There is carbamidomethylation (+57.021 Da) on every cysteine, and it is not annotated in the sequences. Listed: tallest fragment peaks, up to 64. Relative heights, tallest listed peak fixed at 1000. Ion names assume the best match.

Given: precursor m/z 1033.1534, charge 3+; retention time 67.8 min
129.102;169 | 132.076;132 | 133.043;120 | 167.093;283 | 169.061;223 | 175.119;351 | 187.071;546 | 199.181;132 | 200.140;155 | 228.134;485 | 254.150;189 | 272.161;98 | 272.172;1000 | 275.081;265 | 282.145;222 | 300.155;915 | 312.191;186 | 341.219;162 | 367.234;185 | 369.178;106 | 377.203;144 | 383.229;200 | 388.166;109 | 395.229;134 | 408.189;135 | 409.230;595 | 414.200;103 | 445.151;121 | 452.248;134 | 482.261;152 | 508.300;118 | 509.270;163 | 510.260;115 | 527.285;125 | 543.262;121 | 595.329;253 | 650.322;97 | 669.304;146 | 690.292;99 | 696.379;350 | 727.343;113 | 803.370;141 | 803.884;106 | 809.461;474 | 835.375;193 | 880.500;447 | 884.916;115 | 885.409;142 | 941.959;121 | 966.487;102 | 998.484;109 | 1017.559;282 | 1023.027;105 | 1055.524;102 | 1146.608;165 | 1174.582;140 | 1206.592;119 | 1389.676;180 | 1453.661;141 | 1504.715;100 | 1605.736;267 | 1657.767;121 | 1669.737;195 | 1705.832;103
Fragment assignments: 133.043 = imm C(cam) | 169.061 = b2-18 | 175.119 = y1 | 187.071 = b2 | 200.140 = internal-LN-28 | 228.134 = internal-LN | 272.161 = a3 | 272.172 = y2 | 275.081 = internal-NC | 282.145 = b3-18 | 300.155 = b3 | 341.219 = internal-LLN | 388.166 = internal-LNC | 395.229 = b4-18 | 409.230 = y3 | 508.300 = y4 | 509.270 = b5-18 | 510.260 = b5-17 | 527.285 = b5 | 595.329 = y5 | 669.304 = b6-18 | 696.379 = y6 | 727.343 = y12^2+ | 809.461 = y7 | 835.375 = y14^2+ | 880.500 = y8 | 884.916 = y15^2+ | 1017.559 = y9 | 1146.608 = y10 | 1389.676 = y12-64 | 1453.661 = y12 | 1605.736 = y14-64 | 1669.737 = y14
Possible identities: {"EGLLNCSTNLNLVTDCM[+15.9949]EHALTSVHPR": "very strong"}
Modified residues: oxidation on M17; Chemical formula: C127H209N39O45S3; Error: -1.4 ppm; Source protein: 17-beta-hydroxysteroid dehydrogenase type 6 (HSD17B6, O14756); Protein's organism: Homo sapiens

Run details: The sample analysed here came from Homo sapiens. The sample: clinical group: histologically normal; time: adult; material: liver; extract: SDS-PAGE gel protein fractionation; method: gel fractionation, LTQ Orbitrap Elite; fraction: 16. The proteins were cleaved with trypsin. Fragmented by HCD.